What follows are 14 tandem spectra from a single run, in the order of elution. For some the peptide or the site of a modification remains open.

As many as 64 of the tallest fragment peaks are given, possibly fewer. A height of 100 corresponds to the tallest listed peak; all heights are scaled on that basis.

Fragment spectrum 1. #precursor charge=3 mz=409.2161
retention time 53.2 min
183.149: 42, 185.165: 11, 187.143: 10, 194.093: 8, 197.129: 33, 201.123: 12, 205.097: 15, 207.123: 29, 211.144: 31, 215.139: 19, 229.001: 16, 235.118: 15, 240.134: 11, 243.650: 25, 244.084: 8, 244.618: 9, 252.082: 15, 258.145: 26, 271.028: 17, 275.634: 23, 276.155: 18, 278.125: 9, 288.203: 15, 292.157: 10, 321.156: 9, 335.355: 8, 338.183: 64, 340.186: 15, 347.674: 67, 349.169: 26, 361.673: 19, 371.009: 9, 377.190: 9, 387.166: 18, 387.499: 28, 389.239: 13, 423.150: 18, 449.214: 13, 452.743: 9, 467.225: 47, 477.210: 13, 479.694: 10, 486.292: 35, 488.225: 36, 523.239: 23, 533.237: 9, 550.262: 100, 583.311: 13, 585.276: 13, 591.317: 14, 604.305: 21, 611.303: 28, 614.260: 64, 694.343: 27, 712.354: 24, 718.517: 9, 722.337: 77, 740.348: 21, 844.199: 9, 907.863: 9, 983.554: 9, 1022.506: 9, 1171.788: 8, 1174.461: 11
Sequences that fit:
1. EGYRPHPLEK, 0.90
Ions assigned:
* 722.337 = b6-18
* 488.225 = b4-18
* 486.292 = y4
* 258.145 = y2-18
* 243.650 = y4^2
* 712.354 = a6
* 740.348 = b6
* 361.673 = b6-18^2
* 276.155 = y2
* 340.186 = int(PLE)
* 389.239 = y3
* 585.276 = b5-18
* 244.618 = b4-18^2
* 377.190 = int(GYR)

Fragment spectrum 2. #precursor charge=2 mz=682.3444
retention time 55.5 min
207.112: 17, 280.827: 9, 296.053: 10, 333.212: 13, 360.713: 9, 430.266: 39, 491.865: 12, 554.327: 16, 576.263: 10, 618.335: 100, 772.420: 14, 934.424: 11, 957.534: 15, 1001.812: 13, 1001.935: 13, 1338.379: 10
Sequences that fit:
1. YNEGKNDIPSVK, 0.90
Ions assigned:
* 430.266 = y4
* 957.534 = y9
* 772.420 = y7
* 333.212 = y3
* 934.424 = b8

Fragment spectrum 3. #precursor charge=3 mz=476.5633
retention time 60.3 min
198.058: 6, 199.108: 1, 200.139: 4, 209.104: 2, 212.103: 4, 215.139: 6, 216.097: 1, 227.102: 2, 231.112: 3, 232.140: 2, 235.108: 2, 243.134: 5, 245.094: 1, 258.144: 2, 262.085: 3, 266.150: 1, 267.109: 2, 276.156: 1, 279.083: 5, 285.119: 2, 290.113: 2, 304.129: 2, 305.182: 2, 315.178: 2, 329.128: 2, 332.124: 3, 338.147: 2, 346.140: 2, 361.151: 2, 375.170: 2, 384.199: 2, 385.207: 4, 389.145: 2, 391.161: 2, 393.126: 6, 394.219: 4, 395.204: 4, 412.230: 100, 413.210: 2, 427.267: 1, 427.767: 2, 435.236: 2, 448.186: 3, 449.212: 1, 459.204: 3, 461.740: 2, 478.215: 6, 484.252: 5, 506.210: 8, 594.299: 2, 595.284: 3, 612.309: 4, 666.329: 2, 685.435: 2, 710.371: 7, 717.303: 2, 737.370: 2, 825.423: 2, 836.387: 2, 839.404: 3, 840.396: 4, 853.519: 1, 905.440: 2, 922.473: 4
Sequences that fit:
1. M(+15.99)MNIPNVQAHEK, 0.65
2. MM(+15.99)NIPNVQAHEK, 0.35
The peaks do not settle the modification site.
Ions assigned, taking the likeliest candidate:
* 506.210 = b4
* 393.126 = b3
* 478.215 = a4
* 279.083 = b2
* 484.252 = y4
* 922.473 = y8
* 612.309 = y5
* 395.204 = y3-18
* 595.284 = y5-17
* 461.740 = y8^2
* 258.144 = y2-18
* 413.210 = y3
* 825.423 = y7
* 594.299 = y5-18
* 329.128 = b3-64
* 717.303 = b6
* 905.440 = y8-17
* 276.156 = y2

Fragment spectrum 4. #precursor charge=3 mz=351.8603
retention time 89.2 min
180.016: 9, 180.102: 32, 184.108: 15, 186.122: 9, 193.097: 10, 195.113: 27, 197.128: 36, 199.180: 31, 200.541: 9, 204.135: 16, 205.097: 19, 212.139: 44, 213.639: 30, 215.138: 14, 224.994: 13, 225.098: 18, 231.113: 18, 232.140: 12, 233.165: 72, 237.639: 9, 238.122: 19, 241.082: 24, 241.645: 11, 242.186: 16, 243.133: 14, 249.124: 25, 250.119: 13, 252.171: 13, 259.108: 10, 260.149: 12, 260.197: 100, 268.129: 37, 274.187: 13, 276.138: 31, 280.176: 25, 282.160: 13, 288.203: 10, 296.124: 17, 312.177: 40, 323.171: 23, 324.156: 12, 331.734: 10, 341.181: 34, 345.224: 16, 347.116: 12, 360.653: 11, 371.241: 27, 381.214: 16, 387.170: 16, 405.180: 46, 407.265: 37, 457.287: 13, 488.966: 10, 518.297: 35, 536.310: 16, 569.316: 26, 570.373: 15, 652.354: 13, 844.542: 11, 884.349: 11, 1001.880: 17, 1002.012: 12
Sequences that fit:
1. M(+15.99)KELEFLK, 0.99
Ions assigned:
* 260.197 = y2
* 405.180 = b3
* 212.139 = b2-64
* 407.265 = y3
* 518.297 = y4-18
* 341.181 = b3-64
* 276.138 = b2
* 536.310 = y4
* 204.135 = y3^2
* 387.170 = b3-18
* 242.186 = y2-18
* 324.156 = b5^2
* 260.149 = y6^3
* 259.108 = b2-17

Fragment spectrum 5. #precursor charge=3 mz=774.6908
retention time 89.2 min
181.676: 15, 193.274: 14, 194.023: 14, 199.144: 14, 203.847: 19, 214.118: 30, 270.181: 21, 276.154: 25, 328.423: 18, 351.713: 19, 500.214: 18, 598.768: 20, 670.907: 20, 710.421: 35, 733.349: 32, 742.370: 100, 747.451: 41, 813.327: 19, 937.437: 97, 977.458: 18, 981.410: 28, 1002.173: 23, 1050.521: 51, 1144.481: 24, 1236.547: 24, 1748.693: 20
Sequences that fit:
1. STEKDGYEAYQLGFGERDEK, 0.90
Ions assigned:
* 937.437 = y8
* 1050.521 = y9
* 733.349 = y6
* 981.410 = b9
* 276.154 = y2
* 1144.481 = b10

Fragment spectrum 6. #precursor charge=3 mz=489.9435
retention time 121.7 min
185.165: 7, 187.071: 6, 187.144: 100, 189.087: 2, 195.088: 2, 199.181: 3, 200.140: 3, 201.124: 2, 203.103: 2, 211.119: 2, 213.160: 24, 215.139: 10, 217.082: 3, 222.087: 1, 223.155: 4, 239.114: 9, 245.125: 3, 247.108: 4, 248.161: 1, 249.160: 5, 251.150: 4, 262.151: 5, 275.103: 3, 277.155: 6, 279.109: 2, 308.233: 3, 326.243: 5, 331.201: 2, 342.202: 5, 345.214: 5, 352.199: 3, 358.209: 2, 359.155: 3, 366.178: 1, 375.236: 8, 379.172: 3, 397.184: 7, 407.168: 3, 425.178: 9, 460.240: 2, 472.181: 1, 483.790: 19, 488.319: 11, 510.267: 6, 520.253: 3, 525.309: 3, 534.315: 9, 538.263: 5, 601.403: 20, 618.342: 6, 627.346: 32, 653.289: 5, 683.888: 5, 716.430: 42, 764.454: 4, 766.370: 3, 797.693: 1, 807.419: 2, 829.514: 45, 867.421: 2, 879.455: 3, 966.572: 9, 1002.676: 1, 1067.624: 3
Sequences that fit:
1. TLGETHLDIIISR, 0.99
Ions assigned:
* 187.144 = a2
* 829.514 = y7
* 716.430 = y6
* 627.346 = y11^2
* 601.403 = y5
* 483.790 = y8^2
* 488.319 = y4
* 215.139 = b2
* 966.572 = y8
* 534.315 = y9^2
* 425.178 = int(GETH)
* 239.114 = int(TH)
* 375.236 = y3
* 618.342 = y11-18^2
* 187.071 = int(GE)
* 262.151 = y2
* 342.202 = int(LDI)
* 683.888 = y12^2
* 251.150 = int(HL)
* 223.155 = int(HL-28)
* 1067.624 = y9
* 245.125 = y2-17
* 525.309 = y9-18^2
* 352.199 = int(THL)
* 867.421 = b8
* 358.209 = y3-17
* 201.124 = int(IS)
* 211.119 = int(TH-28)
* 366.178 = int(HLD)

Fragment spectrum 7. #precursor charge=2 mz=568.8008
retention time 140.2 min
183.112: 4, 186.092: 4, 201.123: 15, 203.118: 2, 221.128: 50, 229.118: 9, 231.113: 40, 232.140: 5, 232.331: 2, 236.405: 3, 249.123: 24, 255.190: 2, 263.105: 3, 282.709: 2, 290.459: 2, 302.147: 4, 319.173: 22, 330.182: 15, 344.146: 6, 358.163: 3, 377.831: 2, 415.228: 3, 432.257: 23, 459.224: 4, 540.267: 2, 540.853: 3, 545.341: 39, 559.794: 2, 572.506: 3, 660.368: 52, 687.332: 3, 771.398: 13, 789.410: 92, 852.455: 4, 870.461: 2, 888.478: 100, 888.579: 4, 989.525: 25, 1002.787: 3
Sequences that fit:
1. FTVEDLISGR, 0.99
Ions assigned:
* 888.478 = y8
* 789.410 = y7
* 660.368 = y6
* 221.128 = a2
* 231.113 = b2-18
* 545.341 = y5
* 989.525 = y9
* 249.123 = b2
* 432.257 = y4
* 319.173 = y3
* 201.123 = int(TV)
* 330.182 = b3-18
* 771.398 = y7-18
* 229.118 = int(VE)
* 344.146 = int(VED)
* 232.140 = y2
* 302.147 = y3-17
* 459.224 = b4-18
* 183.112 = int(TV-18)
* 358.163 = int(EDL)
* 687.332 = b6-18
* 415.228 = y4-17
* 870.461 = y8-18
* 559.794 = parent-18^2

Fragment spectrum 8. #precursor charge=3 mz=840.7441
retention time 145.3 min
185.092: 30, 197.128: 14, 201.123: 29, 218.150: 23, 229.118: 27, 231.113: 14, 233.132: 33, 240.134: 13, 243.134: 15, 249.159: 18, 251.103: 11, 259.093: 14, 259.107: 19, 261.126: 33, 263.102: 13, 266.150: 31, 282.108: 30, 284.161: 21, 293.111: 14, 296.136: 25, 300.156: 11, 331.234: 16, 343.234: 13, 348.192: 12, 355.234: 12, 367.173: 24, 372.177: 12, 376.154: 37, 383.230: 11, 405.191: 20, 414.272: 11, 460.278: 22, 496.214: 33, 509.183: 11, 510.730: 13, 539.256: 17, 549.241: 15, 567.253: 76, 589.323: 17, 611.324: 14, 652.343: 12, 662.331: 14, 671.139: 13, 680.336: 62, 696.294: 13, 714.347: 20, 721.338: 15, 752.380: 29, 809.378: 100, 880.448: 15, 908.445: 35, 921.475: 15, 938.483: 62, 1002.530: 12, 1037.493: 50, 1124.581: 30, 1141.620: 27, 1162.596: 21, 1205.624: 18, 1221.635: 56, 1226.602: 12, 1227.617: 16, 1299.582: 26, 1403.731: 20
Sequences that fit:
1. TGHAEAIEVEFDPSVVSYEELAK, 0.99
Ions assigned:
* 809.378 = b8
* 567.253 = b6
* 680.336 = b7
* 938.483 = y8
* 1221.635 = y11
* 1037.493 = b10
* 908.445 = b9
* 496.214 = b5
* 266.150 = int(PSV-18)
* 185.092 = int(PS)
* 1124.581 = y10
* 752.380 = y6
* 201.123 = y2-17
* 229.118 = int(EV)
* 1299.582 = b12
* 296.136 = b3
* 367.173 = b4
* 218.150 = y2
* 460.278 = y4
* 284.161 = int(PSV)
* 405.191 = b8^2
* 589.323 = y5
* 539.256 = a6
* 331.234 = y3
* 549.241 = b6-18
* 880.448 = a9
* 243.134 = int(IE)
* 662.331 = b7-18
* 293.111 = int(YE)
* 259.093 = int(EE)
* 611.324 = y11^2
* 263.102 = int(FD)
* 652.343 = a7
* 372.177 = int(EEL)
* 509.183 = int(SYEE)
* 251.103 = int(SY)
* 383.230 = int(PSVV)

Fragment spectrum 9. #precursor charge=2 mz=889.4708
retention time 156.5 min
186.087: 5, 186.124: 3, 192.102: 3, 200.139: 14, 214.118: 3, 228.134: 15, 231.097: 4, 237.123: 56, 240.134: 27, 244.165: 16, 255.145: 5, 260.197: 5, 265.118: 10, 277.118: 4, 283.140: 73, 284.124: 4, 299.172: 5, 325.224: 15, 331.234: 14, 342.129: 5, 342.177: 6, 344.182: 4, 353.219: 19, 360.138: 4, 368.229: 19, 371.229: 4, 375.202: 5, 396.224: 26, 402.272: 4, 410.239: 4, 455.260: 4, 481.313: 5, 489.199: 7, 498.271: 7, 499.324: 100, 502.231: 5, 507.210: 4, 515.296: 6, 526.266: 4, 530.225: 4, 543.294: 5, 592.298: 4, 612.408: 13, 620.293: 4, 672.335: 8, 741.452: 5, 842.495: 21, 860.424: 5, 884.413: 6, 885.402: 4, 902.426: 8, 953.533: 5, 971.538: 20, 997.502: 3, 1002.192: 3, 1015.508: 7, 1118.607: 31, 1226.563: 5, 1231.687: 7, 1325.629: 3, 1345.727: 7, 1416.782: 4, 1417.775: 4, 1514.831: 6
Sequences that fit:
1. TYPANLFETEIPAALK, 0.99
Ions assigned:
* 499.324 = y5
* 283.140 = int(PAN)
* 237.123 = a2
* 1118.607 = y10
* 240.134 = int(PAA)
* 396.224 = int(PANL)
* 842.495 = y8
* 971.538 = y9
* 353.219 = int(IPAA)
* 331.234 = y3
* 612.408 = y6
* 265.118 = b2
* 672.335 = int(PANLFE)
* 1345.727 = y12
* 1231.687 = y11
* 260.197 = y2
* 543.294 = int(PANLF)
* 186.087 = int(AN)
* 741.452 = y7
* 375.202 = int(NLF)
* 953.533 = y9-18
* 299.172 = int(ANL)
* 342.129 = int(ETE-18)
* 344.182 = int(TEI)
* 402.272 = y4
* 360.138 = int(ETE)
* 231.097 = int(ET)
* 507.210 = int(FETE)
* 277.118 = int(FE)
* 1417.775 = y13 isotope
* 530.225 = b5-17
* 1416.782 = y13
Another precursor seems to contribute: AGVNIVNDISGFSFDPK (2+, m/z 890.45): b3 228.134, y2 244.165, b4 342.177, b5 455.260, y8 884.413, y9 997.502, y11 1226.563, y12 1325.629

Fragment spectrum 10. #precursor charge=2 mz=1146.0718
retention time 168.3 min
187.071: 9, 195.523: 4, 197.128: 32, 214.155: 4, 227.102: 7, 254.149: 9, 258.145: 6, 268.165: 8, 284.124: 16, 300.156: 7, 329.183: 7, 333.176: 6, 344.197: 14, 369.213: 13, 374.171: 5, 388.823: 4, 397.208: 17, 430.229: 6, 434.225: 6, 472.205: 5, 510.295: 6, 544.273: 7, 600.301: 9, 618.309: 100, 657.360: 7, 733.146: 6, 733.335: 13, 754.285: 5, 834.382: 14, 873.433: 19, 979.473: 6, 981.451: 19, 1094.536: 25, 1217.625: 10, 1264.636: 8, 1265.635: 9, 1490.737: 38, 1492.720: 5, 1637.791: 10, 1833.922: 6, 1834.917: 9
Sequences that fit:
1. ASLGEPVFPEGILFTDPSTGEK, 0.99
Ions assigned:
* 618.309 = y6
* 1490.737 = y14
* 197.128 = int(PV)
* 1094.536 = y10
* 981.451 = y9
* 397.208 = int(LGEP)
* 284.124 = int(GEP)
* 834.382 = y8
* 344.197 = int(PVF)
* 733.335 = y7
* 1637.791 = y15
* 1834.917 = y17 isotope
* 187.071 = int(GE)
* 254.149 = b3-18
* 600.301 = y6-18
* 1265.635 = y12 isotope
* 1264.636 = y12
* 329.183 = b4
* 657.360 = int(PEGILF)
* 300.156 = int(LGE)
* 227.102 = int(EP)
* 434.225 = y4
* 1833.922 = y17
* 510.295 = int(PEGIL)
* 333.176 = y3
* 258.145 = y2-18
* 374.171 = int(FPE)
* 472.205 = int(PSTGE)

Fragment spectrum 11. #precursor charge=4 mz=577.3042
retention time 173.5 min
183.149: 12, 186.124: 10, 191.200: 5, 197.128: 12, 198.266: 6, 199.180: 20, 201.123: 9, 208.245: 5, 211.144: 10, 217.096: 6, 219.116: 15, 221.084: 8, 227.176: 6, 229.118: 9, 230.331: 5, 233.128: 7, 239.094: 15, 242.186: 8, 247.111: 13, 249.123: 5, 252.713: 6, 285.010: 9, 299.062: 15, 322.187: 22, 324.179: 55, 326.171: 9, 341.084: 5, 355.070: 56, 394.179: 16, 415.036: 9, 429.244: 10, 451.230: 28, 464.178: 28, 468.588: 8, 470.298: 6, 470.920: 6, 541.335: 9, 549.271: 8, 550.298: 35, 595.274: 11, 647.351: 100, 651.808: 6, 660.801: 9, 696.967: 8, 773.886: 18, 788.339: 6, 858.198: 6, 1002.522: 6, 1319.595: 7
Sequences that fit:
1. LLKGEFAGKDWWDLPVEFR, 0.90
Ions assigned:
* 647.351 = y5
* 324.179 = y5^2
* 550.298 = y4
* 451.230 = y3
* 322.187 = y2
* 199.180 = a2
* 773.886 = b13^2
* 183.149 = int(LP-28)
* 197.128 = int(PV)
* 211.144 = int(LP)
* 186.124 = int(KG)
* 201.123 = int(DL-28)
* 326.171 = int(DLP)
* 541.335 = b5
* 229.118 = int(DL)
* 242.186 = int(LK)
* 227.176 = b2

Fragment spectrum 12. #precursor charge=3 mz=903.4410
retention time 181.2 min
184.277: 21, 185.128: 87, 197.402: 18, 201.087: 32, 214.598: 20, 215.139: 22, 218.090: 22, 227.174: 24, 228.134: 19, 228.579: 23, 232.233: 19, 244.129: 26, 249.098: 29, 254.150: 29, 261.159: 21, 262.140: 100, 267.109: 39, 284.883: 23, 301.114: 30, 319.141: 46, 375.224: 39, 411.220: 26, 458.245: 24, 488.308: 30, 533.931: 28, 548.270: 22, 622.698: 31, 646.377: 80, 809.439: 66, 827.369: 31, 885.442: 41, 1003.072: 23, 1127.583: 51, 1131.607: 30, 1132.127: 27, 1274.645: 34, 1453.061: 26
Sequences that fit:
1. IAENGFIEHEFFFGNFYGTLLDK, 0.90
Ions assigned:
* 262.140 = y2
* 185.128 = b2
* 646.377 = y6
* 809.439 = y7
* 1127.583 = y10
* 319.141 = int(NGF)
* 375.224 = y3
* 267.109 = int(EH)
* 1274.645 = y11
* 201.087 = int(AE)
* 301.114 = int(ENG)
* 488.308 = y4
* 249.098 = int(EH-18)
* 244.129 = y2-18
* 227.174 = int(LL)
* 215.139 = int(TL)
* 261.159 = int(FI)

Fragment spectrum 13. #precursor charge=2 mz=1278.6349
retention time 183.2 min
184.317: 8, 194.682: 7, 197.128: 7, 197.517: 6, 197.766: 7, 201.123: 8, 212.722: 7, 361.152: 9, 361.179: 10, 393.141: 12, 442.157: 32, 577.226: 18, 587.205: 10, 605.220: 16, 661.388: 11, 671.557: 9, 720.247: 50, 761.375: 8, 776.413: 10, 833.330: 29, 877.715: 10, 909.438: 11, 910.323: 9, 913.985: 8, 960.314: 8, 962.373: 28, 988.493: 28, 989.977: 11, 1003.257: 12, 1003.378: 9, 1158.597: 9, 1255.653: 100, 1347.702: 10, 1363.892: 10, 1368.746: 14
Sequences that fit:
1. (-17.03)-QSEGGYDLELLLPGLPDDSVQLSK, 0.90
Ions assigned:
* 1255.653 = y12
* 720.247 = b7
* 442.157 = b5
* 833.330 = b8
* 988.493 = y9
* 962.373 = b9
* 577.226 = a6
* 605.220 = b6
* 1368.746 = y13
* 393.141 = int(GGYD)
* 661.388 = y6
* 776.413 = y7
* 587.205 = b6-18
* 1158.597 = y11
* 201.123 = int(LS)

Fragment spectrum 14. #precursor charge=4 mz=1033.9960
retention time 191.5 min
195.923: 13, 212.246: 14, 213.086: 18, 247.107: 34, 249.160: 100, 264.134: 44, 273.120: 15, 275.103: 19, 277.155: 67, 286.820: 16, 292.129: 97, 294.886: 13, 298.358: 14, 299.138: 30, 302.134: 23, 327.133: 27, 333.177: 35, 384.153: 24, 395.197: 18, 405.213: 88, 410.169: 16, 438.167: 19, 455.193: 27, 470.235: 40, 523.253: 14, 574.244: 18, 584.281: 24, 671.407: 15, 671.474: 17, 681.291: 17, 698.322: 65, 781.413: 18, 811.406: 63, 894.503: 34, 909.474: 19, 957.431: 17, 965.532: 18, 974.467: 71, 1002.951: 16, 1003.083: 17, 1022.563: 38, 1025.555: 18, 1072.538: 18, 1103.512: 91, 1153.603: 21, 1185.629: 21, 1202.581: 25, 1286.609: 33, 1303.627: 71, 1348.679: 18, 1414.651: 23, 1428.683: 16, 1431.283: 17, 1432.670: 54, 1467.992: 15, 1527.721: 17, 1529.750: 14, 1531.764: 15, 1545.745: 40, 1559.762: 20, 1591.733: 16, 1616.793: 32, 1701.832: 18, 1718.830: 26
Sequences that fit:
1. LYQYYGAPDADRIIIMMGSGAETALETVEYLNNHGEK, 0.90
Ions assigned:
* 249.160 = a2
* 292.129 = int(YQ)
* 1103.512 = y9
* 405.213 = b3
* 974.467 = y8
* 1303.627 = y11
* 277.155 = b2
* 698.322 = y6
* 811.406 = y7
* 1432.670 = y12
* 264.134 = int(YQ-28)
* 470.235 = y4
* 1545.745 = y13
* 333.177 = y3
* 1286.609 = b35^3
* 1616.793 = y14
* 299.138 = int(YY-28)
* 327.133 = int(YY)
* 455.193 = int(YQY)
* 1202.581 = y10
* 584.281 = y5
* 384.153 = int(YYG)
* 302.134 = int(AET)
* 1414.651 = y12-18
* 1701.832 = y32^2
* 213.086 = int(PD)
* 681.291 = y6-17
* 1531.764 = y28^2
* 273.120 = int(GSGA)

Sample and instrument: The sample was prepared from Chlorobaculum tepidum TLS. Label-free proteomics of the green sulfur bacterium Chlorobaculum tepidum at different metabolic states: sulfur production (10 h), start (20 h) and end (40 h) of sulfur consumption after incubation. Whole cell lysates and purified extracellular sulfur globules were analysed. Peptides were produced with trypsin as the protease. Which fragmentation method? HCD.